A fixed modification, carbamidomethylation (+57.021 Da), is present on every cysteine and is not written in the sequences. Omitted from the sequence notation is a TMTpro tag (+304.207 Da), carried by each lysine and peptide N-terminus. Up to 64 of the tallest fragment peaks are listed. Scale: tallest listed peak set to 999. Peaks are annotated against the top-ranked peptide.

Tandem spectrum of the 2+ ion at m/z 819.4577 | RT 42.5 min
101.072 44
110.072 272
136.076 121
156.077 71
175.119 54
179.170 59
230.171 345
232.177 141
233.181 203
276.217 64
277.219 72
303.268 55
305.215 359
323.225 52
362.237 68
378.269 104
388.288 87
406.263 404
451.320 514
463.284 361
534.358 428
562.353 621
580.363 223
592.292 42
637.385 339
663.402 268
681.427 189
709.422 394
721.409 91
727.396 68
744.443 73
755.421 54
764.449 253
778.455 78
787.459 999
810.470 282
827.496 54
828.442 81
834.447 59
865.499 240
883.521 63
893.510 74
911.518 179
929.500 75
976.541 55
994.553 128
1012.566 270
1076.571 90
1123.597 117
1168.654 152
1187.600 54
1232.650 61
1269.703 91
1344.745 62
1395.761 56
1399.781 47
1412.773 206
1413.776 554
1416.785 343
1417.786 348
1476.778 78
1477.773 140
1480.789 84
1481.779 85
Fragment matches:
451.320 y1 +K
580.363 y2 +E
727.396 y3 +M(+15.99)
828.442 y4 +T
929.500 y5 +T
1076.571 y6 +F
1232.650 y8 +GV
406.263 b1 +T
463.284 b2 +G
562.353 b3 +V
709.422 b4 +F
810.470 b5 +T
911.518 b6 +T
1187.600 b8 +M(+15.99)E
663.402 y3-CH4SO
764.449 y4-CH4SO
865.499 y5-CH4SO
1012.566 y6-CH4SO
1168.654 y8-CH4SO
893.510 b6-H2O
994.553 b7-CH4SO
1123.597 b8-CH4SO
378.269 a1
534.358 a3
681.427 a4
883.521 a6
787.459 prec-CH4SO++
305.215 tag ion
What it could be: {"TGVFTTM(+15.99)EK": "almost certain"}
Modified residues: oxidation on M7
Formula: C60[13C]14H122N12[15N]4O22S
Explained intensity: 60%
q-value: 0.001
Source protein: Glyceraldehyde-3-phosphate dehydrogenase (GAPDH, P04406)
Residues: 99-107
Termini: one end was not made by the enzyme
Order not shown by the fragments: none

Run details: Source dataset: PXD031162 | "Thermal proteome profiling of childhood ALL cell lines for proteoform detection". The origin of the sample is Homo sapiens. Cells heated 3 min at 8 temperatures (41–63 °C), freeze-thaw lysis, soluble fraction digested with Lys-C/trypsin, TMTpro 16-plex labeled (two cell lines per set), HiRIEF fractionation (pI 3-10), nanoLC C18 on Q Exactive HF, DDA top5 HCD. The sample: material: cells; health: childhood B cell precursor acute lymphoblastic leukemia; extract: soluble protein after heat treatment; fraction: 55. The digesting enzyme was trypsin. Measured on Q Exactive HF (HCD).